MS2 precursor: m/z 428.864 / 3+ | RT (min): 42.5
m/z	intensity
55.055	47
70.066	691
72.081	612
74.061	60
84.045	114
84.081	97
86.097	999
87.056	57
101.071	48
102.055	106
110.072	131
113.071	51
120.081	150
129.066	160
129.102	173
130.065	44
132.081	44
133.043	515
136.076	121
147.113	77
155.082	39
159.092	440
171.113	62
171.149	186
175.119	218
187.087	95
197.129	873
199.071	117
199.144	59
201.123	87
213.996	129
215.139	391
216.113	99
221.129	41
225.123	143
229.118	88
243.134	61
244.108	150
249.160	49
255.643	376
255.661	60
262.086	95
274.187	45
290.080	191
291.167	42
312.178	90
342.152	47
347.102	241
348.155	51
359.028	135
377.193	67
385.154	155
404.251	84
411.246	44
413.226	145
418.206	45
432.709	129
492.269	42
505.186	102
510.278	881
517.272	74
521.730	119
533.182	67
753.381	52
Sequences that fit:
1. EIC[Carbamidomethyl]EGWPTHR: 99%
Mods: carbamidomethylation on C3 | Monoisotopic mass: 1283.5717 Da | Backbone bonds with an ion: 6 of 9 | From protein: SnoaL-like domain-containing protein (CNAG_06302, J9W0Q8) | Protein positions: 33-42 | Precursor neutral mass: 1283.570 Da
Peaks accounted for: 70.066: Imm-P, 74.061: Imm-T, 84.045: Imm-E-H2O, 86.097: Imm-L/I, 102.055: a1, 110.072: Imm-H, 133.043: Imm-C(cam), 159.092: Imm-W, 175.119: y1, 215.139: a2, 216.113: int. GW-CO, 225.123: b2-H2O, 243.134: b2, 244.108: int. GW, 255.643: y4²⁺, 262.086: int. C[Carbamidomethyl]E-CO, 290.080: int. C[Carbamidomethyl]E, 312.178: y2, 347.102: int. C[Carbamidomethyl]EG, 348.155: y8³⁺, 377.193: y6²⁺, 385.154: b3-H2O, 413.226: y3, 432.709: y7-H2O²⁺, 492.269: y4-H2O, 510.278: y4, 521.730: y8²⁺, 533.182: int. C[Carbamidomethyl]EGW, 753.381: y6

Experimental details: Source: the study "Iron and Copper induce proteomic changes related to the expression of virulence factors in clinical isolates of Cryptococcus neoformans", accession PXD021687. The sample comes from Cryptococcus neoformans VNI. Sample details: strain: clinical isolate 2807 (VNI); material: cytoplasmic protein extract of yeast cells; medium: minimal medium. The enzyme used for digestion was trypsin. The peptides were measured on Q Exactive HF.